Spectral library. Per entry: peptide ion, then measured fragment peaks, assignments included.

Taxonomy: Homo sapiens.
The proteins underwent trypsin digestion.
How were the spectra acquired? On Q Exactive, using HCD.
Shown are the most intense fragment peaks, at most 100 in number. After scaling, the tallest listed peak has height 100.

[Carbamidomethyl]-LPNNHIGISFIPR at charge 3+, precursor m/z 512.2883
110.071 [15%] [immonium H]
112.087 [3%] [immonium R-NH3]
115.087 [5%]
116.071 [2%]
120.081 [32%] [immonium F]
129.102 [12%]
130.065 [2%]
130.087 [3%]
136.075 [15%]
141.102 [3%]
143.118 [100%] [a1]
147.112 [7%]
155.118 [2%]
158.093 [4%] [y1-NH3]
159.092 [4%]
169.097 [3%]
169.134 [5%]
171.114 [3%] [b1]
173.128 [4%] [internal IS-CO]
175.119 [23%] [y1]
181.097 [4%]
183.113 [1%] [internal IS-H2O]
183.148 [1%]
185.128 [2%]
185.164 [5%]
187.108 [3%]
187.144 [11%]
190.097 [1%]
197.129 [3%]
199.181 [3%]
200.138 [5%]
201.124 [4%] [internal IS]
207.113 [4%] [internal SF-CO]
211.108 [3%]
212.102 [6%] [internal PN]
215.139 [4%]
215.647 [16%]
223.156 [3%] [internal HI-CO]
224.111 [3%]
228.134 [2%]
229.117 [1%]
233.165 [7%] [internal FI-CO]
235.083 [1%]
235.108 [4%] [internal SF]
251.150 [3%] [internal HI]
252.109 [4%] [internal NH]
255.145 [9%] [y2-NH3]
258.145 [3%] [internal GIS]
261.158 [3%] [internal FI]
272.171 [12%] [y2]
273.158 [5%]
294.182 [3%]
296.194 [2%]
303.163 [3%]
323.161 [2%]
326.144 [8%] [internal PNN]
349.125 [3%]
356.229 [11%]
365.705 [1%]
366.153 [3%] [internal NNH]
385.255 [5%] [y3]
387.212 [3%]
404.755 [13%]
430.287 [3%]
435.210 [9%]
436.207 [1%]
439.219 [4%]
453.574 [4%]
460.751 [9%]
463.203 [8%] [internal PNNH]
477.927 [1%]
496.252 [1%] [b4]
532.328 [6%] [y4]
543.360 [1%]
548.293 [2%]
576.287 [3%] [internal PNNHI]
605.318 [1%] [a5]
614.399 [3%]
618.324 [1%]
619.355 [16%] [y5]
623.316 [3%]
633.314 [5%] [b5]
634.334 [3%]
670.850 [1%]
674.358 [1%] [y12-NH3++]
679.856 [9%]
682.872 [2%] [y12++]
683.369 [4%] [y12++ M+1]
711.452 [8%]
732.438 [4%] [y6]
733.433 [3%]
763.398 [3%]
789.460 [38%] [y7]
791.457 [4%]
808.496 [6%]
809.476 [4%]
902.546 [14%] [y8]
946.516 [3%]
1039.599 [5%] [y9]
1154.650 [1%]
P(correct): 0.90